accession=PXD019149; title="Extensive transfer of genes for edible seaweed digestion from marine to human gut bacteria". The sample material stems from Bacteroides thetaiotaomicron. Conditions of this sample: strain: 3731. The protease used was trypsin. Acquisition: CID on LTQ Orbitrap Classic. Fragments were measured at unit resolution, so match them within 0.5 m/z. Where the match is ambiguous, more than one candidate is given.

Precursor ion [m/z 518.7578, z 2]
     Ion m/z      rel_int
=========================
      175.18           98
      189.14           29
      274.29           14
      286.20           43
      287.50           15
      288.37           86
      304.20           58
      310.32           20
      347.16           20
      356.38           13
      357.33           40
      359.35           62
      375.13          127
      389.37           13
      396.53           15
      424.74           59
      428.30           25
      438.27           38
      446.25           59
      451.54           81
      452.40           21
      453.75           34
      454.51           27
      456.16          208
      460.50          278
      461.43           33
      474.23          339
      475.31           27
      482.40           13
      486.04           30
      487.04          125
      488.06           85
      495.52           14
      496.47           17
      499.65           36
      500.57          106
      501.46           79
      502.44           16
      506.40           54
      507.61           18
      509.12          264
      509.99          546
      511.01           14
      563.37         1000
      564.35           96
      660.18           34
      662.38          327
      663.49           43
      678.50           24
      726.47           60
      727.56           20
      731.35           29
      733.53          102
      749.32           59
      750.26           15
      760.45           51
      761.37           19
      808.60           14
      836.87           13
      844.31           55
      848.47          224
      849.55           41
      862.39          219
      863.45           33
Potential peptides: {"TSDAVGM(+15.99)AIR": "confident"}
Mods: oxidation on M7 | Elemental formula: C41H73N13O16S | Calculated mass: 1035.5019 Da | Mass error: -0.8 ppm | Explained intensity: 70% | Bond coverage: 8 of 9 | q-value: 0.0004 | Neutral mass: 1035.501 Da | Order not fixed by the main ion series: T1-S2
Peak assignments: y5 563.37, prec-H2O++ 509.99, b5 474.23, y6 662.38, y8 848.47, b9 862.39, b5-H2O 456.16, b4 375.13, y7 733.53, y1 175.18, y5 isotope 564.35, y2 288.37, y3 359.35, a5 446.25, b8 749.32, y8++ 424.74, b3 304.20, y4 506.40, b3-H2O 286.20, y6 isotope 663.49, y8 isotope 849.55, b4-H2O 357.33, b9 isotope 863.45, b2 189.14, b8-H2O 731.35, b5 isotope 475.31, a4 347.16, b8 isotope 750.26